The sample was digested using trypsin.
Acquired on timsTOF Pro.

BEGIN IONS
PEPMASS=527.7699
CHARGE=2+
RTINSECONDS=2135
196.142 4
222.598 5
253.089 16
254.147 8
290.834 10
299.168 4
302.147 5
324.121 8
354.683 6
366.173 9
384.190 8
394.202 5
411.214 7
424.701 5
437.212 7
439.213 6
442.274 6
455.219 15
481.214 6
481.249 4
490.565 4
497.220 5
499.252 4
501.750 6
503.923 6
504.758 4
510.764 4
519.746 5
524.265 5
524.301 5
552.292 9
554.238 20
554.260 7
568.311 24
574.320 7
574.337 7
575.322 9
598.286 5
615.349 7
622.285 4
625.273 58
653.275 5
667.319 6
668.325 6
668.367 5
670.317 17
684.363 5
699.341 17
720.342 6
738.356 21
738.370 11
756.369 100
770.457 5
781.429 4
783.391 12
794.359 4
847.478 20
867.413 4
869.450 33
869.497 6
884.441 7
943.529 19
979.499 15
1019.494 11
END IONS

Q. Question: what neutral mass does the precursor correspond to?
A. 1053.525 Da [(m/z − 1.00728) × 2].

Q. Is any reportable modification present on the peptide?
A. No modifications to list.

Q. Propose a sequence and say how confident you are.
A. GQIGMLHDAL, 99%

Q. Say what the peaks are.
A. 455.219: y4, 568.311: y5, 699.341: y6, 756.369: y7, 869.450: y8, 499.252: y9²⁺, 299.168: b3, 437.212: y4-H2O, 738.356: y7-H2O, 979.499: y9-H2O, 720.342: b7-NH3, 366.173: internal-LHD

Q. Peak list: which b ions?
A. b3.

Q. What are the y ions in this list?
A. y4, y5, y6, y7, y8 and y9.

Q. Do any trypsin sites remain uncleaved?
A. No.